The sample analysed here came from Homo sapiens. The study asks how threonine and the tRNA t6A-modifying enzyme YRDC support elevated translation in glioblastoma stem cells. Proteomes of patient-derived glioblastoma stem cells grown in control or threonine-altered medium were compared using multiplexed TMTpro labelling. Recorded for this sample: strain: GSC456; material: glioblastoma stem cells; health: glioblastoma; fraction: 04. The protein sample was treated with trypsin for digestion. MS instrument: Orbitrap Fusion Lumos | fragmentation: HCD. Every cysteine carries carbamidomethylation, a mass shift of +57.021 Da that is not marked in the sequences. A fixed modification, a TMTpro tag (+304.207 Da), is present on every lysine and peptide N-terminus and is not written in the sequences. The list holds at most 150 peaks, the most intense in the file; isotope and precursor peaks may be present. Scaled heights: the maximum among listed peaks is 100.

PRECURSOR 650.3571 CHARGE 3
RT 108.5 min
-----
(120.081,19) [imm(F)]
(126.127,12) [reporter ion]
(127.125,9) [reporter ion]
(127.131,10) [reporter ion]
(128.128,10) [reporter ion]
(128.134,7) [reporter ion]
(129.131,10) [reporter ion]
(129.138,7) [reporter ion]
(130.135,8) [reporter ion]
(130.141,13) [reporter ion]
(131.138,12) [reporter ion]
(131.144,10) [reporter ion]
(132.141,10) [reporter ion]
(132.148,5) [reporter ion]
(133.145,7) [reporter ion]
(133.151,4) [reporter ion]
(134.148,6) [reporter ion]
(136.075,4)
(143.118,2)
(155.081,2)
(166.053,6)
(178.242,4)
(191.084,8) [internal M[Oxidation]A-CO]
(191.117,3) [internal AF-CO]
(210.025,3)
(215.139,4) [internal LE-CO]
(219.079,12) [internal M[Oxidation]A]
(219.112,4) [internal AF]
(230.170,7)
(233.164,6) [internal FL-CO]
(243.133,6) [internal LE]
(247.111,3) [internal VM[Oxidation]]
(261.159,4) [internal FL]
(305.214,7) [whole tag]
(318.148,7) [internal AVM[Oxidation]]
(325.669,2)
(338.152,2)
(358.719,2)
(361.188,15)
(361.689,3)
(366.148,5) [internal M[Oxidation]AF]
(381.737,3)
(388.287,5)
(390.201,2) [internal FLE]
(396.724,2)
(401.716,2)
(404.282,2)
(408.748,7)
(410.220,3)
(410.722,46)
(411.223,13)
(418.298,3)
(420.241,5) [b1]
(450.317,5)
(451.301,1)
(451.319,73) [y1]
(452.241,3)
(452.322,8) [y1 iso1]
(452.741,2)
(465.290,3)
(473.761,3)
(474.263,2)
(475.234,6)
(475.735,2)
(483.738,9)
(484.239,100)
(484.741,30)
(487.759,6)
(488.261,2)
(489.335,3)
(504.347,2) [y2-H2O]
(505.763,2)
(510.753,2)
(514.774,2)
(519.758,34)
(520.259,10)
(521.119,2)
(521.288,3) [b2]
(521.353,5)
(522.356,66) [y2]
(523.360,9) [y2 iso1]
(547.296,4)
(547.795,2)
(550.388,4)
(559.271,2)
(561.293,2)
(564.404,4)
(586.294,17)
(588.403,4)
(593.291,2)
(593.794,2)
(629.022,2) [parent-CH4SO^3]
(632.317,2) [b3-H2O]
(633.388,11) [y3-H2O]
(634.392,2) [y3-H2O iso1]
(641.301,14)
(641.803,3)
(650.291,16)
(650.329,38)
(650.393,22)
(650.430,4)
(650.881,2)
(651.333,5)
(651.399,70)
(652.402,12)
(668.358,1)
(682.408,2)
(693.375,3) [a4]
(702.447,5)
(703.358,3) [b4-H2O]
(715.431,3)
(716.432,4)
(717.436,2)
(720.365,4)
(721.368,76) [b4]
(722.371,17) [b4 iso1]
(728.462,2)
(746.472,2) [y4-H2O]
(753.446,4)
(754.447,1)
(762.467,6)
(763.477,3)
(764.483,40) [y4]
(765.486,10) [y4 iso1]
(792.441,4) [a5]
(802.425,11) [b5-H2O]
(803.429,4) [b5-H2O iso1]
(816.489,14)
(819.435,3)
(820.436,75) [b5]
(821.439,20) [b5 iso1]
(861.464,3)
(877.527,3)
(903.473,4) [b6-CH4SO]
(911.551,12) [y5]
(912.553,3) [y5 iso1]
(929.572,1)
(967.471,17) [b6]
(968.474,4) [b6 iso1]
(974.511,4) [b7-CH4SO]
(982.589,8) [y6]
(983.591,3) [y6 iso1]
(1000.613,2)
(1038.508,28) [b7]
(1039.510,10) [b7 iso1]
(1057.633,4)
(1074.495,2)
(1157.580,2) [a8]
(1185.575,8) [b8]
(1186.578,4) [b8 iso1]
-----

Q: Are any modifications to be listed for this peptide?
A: Yes. To be listed: oxidation on M6.

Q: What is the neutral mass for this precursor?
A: The neutral mass is 1948.049 Da, from (m/z − 1.00728) × 3.

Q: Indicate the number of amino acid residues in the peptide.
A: 12 residues.

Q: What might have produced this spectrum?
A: DTEAVM[Oxidation]AFLEAK
Estimated probability: 0.99

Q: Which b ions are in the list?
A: b1, b2, b4, b5, b6, b7 and b8.

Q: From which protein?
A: Centrosomal protein of 170 kDa (CEP170, Q5SW79), residues 896 to 907.

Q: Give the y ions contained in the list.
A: y1, y2, y4, y5 and y6.